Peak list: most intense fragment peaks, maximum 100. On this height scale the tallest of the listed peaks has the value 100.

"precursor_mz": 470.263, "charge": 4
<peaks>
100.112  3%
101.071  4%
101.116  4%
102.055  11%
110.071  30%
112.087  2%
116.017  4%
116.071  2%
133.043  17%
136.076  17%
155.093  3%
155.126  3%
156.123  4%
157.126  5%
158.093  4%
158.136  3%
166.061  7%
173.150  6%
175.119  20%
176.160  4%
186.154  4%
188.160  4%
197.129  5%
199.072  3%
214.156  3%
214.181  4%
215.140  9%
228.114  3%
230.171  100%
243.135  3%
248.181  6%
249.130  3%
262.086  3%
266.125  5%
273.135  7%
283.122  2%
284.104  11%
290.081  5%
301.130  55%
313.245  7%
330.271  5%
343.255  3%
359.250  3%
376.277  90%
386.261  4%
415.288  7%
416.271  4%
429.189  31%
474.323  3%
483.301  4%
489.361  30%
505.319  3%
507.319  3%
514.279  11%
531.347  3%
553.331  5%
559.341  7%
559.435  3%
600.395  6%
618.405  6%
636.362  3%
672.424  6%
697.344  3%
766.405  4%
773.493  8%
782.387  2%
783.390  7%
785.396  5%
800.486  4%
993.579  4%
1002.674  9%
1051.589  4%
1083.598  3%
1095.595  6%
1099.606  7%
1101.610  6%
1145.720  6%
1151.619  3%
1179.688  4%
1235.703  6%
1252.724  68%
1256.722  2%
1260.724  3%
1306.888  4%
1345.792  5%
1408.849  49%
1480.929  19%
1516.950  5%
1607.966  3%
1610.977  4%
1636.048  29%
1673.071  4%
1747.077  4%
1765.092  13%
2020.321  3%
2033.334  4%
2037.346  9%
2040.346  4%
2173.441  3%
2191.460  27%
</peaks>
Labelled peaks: 376.28 y1 | 489.36 y2 | 618.41 y3 | 301.13 b2 | 429.19 b3 | 359.25 y1-NH3 | 600.40 y3-H2O | 559.34 y5-H2O++ | 283.12 b2-H2O | 273.14 a2 | 101.07 Q immonium | 102.06 E immonium | 110.07 H immonium | 133.04 C(cam) immonium | 136.08 Y immonium | 230.17 whole tag
Best candidate: YHQIGSGK(tmt)C(cam)EIK(tmt) [likely, 80%] / another sequence or form [long shot, 20%]
Observed mass: 1877.023 Da

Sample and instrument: Derived from Homo sapiens. Recorded for this sample: strain: iPSC line with NKX2-1 GFP and SFTPC tdTomato reporters; material: iPSC-derived alveolar epithelial type 2 cells; genotype: doxycycline-inducible KRAS G12D in AAVS1; extract: whole proteome; tmt mix: doxycycline vs vehicle. Proteolytic enzyme: trypsin. Instrument = Q Exactive HF-X. Fragments with a clear isotope pattern were recalculated as singly charged ions.